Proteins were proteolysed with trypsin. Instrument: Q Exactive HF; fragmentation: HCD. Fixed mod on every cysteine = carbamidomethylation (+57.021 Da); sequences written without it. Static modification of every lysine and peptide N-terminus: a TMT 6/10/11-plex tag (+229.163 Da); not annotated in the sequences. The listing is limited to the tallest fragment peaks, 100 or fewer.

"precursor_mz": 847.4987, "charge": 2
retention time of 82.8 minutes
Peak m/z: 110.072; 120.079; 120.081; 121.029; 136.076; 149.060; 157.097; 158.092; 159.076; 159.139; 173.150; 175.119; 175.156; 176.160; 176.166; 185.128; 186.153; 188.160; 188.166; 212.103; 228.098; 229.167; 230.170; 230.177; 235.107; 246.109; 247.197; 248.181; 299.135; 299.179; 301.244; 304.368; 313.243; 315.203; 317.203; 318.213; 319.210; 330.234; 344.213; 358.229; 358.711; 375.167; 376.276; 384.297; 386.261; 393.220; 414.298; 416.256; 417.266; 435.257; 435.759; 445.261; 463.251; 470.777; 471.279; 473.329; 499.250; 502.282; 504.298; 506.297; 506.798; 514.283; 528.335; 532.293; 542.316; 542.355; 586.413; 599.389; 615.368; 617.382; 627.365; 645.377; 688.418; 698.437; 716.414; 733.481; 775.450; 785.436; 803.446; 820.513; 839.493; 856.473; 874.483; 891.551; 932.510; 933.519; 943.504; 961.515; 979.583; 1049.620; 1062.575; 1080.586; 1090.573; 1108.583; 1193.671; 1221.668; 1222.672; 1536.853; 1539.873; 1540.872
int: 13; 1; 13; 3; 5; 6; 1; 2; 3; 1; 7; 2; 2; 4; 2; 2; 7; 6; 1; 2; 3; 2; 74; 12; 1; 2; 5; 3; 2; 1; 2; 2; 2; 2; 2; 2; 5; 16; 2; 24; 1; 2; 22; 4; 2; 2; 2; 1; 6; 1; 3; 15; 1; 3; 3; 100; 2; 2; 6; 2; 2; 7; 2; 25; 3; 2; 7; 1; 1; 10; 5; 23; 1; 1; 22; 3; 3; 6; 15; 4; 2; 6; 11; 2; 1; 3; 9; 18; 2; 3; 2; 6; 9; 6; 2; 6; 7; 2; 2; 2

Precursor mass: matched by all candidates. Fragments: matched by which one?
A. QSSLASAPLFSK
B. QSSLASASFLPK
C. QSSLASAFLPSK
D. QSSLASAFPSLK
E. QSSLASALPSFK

QSSLASASFLPK, labeled B. In terms of matched b and y ions, the counts are 11 for A, 17 for B, 11 for C, 11 for D and 11 for E.

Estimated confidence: 0.99
Peak labels:
mz,ion
473.329,y2
230.170,whole tag
532.293,b3
358.229,b1
645.377,b4
716.414,b5
376.276,y1
961.515,b8
330.234,a1
803.446,b6
445.261,b2
120.081,Imm-F
874.483,b7
617.382,a4
943.504,b8-H2O
1090.573,b9-H2O
514.283,b3-H2O
586.413,y3
1222.672,b10 13C
504.298,a3
1221.668,b10
417.266,a2
856.473,b7-H2O
1108.583,b9
785.436,b6-H2O
1080.586,a9
627.365,b4-H2O
820.513,y5
933.519,a8
159.076,internal-AS
775.450,a6
1049.620,y8
733.481,y4
228.098,internal-SAS-H2O
1193.671,a10
891.551,y6
246.109,internal-SAS
185.128,internal-LA
688.418,a5
235.107,internal-SF